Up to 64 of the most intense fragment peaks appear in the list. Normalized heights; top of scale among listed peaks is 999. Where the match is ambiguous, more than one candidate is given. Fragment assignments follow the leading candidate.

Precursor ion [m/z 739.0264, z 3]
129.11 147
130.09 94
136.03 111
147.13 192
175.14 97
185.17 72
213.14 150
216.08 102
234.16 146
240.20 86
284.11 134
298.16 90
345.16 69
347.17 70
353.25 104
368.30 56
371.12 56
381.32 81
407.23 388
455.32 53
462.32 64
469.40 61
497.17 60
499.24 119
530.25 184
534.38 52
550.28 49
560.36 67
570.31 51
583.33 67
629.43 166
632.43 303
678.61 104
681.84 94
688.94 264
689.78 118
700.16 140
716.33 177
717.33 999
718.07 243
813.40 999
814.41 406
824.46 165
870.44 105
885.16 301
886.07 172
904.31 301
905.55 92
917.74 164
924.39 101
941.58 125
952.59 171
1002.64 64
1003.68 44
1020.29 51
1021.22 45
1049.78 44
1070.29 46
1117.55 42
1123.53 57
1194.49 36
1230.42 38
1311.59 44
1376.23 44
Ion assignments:
  175.14 y1+ +R
  530.25 y5+
  629.43 y6+ +V
  716.33 y7+ +S
  813.40 y8+ +P
  407.23 y8++
  941.58 y9+ +Q
  1311.59 y13+
  904.31 b9+
  455.32 y4-H2O+
  924.39 y9-NH3+
  814.41 y8+ isotope
ID: IGSSDPEAFPDASQPSVGQVAR
Conf.: strong
Mods: none
Molecular formula: C94H147N27O35
Theoretical neutral mass: 2214.0553 Da
Bond coverage: 7 of 21
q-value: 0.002
Neutral mass: 2214.057 Da

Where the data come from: Source organism: Xenopus laevis. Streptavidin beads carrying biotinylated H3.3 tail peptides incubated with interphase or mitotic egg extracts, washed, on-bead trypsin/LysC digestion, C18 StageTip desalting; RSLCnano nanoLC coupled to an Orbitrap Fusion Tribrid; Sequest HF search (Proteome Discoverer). Sample conditions: material: egg extract; extract: biotinylated H3.3 N-terminal tail peptide pull-down, streptavidin beads. Digestion: trypsin. MS2 fragmentation method: HCD. The fragment scans are low resolution (about ±0.5 m/z).